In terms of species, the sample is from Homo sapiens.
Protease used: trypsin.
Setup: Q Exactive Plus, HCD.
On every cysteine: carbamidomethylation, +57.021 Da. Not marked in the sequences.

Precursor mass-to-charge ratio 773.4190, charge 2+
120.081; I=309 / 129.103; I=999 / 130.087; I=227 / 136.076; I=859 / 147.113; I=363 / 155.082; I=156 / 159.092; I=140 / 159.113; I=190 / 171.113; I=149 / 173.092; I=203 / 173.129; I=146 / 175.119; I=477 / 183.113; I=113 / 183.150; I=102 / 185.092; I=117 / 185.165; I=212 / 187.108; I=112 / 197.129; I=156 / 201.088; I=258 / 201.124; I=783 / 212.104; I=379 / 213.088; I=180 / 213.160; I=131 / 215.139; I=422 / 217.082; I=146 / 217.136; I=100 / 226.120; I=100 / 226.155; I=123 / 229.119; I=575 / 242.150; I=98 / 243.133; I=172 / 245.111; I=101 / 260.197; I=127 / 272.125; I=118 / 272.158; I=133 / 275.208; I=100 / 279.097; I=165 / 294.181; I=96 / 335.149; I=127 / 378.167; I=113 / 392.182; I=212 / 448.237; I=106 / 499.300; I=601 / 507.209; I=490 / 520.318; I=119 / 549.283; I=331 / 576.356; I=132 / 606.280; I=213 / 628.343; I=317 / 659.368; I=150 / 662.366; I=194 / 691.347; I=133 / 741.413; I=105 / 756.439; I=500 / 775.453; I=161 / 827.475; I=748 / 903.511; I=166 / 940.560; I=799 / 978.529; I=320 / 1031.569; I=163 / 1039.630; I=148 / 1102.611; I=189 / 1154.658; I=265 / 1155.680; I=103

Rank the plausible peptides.
DLYDVLAKEPVQR
Confidence: 99%

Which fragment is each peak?
136.076 -> immonium Y; 175.119 -> y1; 185.165 -> internal VL-CO; 197.129 -> internal PV; 201.124 -> a2; 213.160 -> internal VL; 229.119 -> b2; 279.097 -> internal YD; 378.167 -> internal YDV; 392.182 -> b3; 499.300 -> y4; 507.209 -> b4; 520.318 -> y9++; 606.280 -> b5; 628.343 -> y5; 659.368 -> y11++; 756.439 -> y6; 827.475 -> y7; 940.560 -> y8; 1039.630 -> y9; 1154.658 -> y10

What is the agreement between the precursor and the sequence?
m/z (calc) = 773.4172; error = +2.3 ppm.

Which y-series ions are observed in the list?
y1, y4, y5, y6, y7, y8, y9, y10 and y11.

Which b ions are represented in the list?
b2, b3, b4 and b5.